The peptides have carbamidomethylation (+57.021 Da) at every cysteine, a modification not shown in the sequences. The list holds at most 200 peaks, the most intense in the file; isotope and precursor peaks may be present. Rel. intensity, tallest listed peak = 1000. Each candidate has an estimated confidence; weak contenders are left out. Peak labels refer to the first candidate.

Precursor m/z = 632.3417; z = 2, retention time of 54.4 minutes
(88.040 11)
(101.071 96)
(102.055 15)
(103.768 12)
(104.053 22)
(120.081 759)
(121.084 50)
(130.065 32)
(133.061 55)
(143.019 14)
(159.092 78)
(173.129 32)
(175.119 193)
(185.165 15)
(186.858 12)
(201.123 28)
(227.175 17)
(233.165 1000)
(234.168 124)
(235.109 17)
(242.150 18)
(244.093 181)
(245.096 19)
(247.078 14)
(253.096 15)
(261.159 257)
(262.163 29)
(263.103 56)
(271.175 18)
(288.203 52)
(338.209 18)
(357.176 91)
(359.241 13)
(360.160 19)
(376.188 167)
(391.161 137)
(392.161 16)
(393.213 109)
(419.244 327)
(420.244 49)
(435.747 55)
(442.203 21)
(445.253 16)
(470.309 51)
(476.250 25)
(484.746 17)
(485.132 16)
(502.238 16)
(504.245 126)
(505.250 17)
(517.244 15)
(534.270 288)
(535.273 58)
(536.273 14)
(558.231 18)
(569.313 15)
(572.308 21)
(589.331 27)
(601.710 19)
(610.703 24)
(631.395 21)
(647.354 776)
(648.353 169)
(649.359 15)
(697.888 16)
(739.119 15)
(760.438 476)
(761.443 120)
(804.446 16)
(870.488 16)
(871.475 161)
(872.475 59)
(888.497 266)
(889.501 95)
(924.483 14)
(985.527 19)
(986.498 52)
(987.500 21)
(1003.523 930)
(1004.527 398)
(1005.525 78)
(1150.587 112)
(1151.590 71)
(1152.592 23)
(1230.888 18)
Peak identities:
- imm. D, 88.040
- imm. Q, 101.071
- imm. M, 104.053
- imm. F, 120.081
- imm. F isotope, 121.084
- y1, 175.119
- int(II), 227.175
- a2, 233.165
- a2 isotope, 234.168
- int(FD-CO), 235.109
- int(QI), 242.150
- int(DQ), 244.093
- int(DQ) isotope, 245.096
- b2, 261.159
- b2 isotope, 262.163
- int(FD), 263.103
- y2-NH3, 271.175
- y2, 288.203
- int(DQI), 357.176
- int(IDM), 360.160
- b3, 376.188
- int(FDQ), 391.161
- int(FDQ) isotope, 392.161
- y3, 419.244
- y3 isotope, 420.244
- y7-H2O²⁺, 435.747
- a4, 476.250
- b4, 504.245
- b4 isotope, 505.250
- y4-NH3, 517.244
- y4, 534.270
- y4 isotope, 535.273
- y4 2nd isotope, 536.273
- y5, 647.354
- y5 isotope, 648.353
- y5 2nd isotope, 649.359
- y6, 760.438
- y6 isotope, 761.443
- y7-H2O, 870.488
- y7-NH3, 871.475
- y7-NH3 isotope, 872.475
- y7, 888.497
- y7 isotope, 889.501
- y8-NH3, 986.498
- y8-NH3 isotope, 987.500
- y8, 1003.523
- y8 isotope, 1004.527
- y8 2nd isotope, 1005.525
- y9, 1150.587
- y9 isotope, 1151.590
- y9 2nd isotope, 1152.592
Best candidate: LFDQIIDMLR (prob. 99%)
PTMs: none
Mass error: -0.4 ppm
Explained intensity: 91%
Protein: Delta-1-pyrroline-5-carboxylate synthase (ALDH18A1, P54886)
Protein positions: 629-638
Residues the ladder does not order: none

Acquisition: The material is from Homo sapiens. The peptide ions were fragmented by HCD.